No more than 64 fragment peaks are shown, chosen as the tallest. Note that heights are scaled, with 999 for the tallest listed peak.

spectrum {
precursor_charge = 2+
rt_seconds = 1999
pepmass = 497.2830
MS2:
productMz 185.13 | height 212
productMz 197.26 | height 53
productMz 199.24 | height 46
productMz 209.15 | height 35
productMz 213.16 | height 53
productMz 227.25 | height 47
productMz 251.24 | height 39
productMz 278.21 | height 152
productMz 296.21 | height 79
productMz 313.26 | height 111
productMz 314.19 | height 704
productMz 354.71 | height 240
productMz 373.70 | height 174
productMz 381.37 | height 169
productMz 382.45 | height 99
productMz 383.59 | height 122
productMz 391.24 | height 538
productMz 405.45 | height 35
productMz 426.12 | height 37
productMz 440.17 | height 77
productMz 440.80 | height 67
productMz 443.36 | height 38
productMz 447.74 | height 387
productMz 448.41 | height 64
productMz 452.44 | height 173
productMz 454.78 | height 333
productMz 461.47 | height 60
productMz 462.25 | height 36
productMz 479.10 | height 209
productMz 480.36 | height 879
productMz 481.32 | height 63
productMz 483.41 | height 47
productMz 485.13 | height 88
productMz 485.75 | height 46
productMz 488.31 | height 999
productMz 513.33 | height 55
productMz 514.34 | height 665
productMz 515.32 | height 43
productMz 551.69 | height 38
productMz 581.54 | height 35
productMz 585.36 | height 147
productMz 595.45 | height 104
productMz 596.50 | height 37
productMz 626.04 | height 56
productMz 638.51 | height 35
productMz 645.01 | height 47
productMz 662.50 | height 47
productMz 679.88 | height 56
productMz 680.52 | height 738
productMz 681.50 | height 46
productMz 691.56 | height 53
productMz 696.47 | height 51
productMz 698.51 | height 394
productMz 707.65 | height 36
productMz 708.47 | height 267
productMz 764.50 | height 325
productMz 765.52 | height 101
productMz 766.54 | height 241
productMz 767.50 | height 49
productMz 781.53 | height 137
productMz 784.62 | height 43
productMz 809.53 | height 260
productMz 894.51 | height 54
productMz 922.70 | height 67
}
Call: IIEGTR(+10.01)ER(+10.01) 99%
Mods: a heavy SILAC label on R6 and a heavy SILAC label on R8; Molecular formula: C28[13C]12H72N6[15N]8O14; Share of listed intensity explained: 48%; Cleavages seen: 6 of 7; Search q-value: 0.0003; Taxon: Staphylococcus aureus; Neutral mass: 992.551 Da; Order taken from the database: G4-T5
Fragment ions: 488.31 parent-H2O++ | 480.36 y(3)+ | 680.52 b(6)+ | 314.19 y(2)+ | 514.34 b(5)+ | 809.53 b(7)+ | 185.13 y(1)+ | 781.53 a(7)+ | 296.21 y(2)-H2O+ | 440.80 y(7)++ | 481.32 y(3)+ iso1 | 227.25 b(2)+ | 662.50 b(6)-H2O+ | 199.24 a(2)+ | 681.50 b(6)+ iso1 | 515.32 b(5)+ iso1 | 209.15 b(2)-H2O+ | 638.51 y(5)+

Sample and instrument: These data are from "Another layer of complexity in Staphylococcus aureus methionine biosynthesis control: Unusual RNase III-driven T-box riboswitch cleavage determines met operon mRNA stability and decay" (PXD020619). Material from Staphylococcus aureus subsp. aureus str. Newman was analysed. Protein cleavage by trypsin. Method used for fragmentation: CID. Fragment m/z values are accurate only to about 0.5.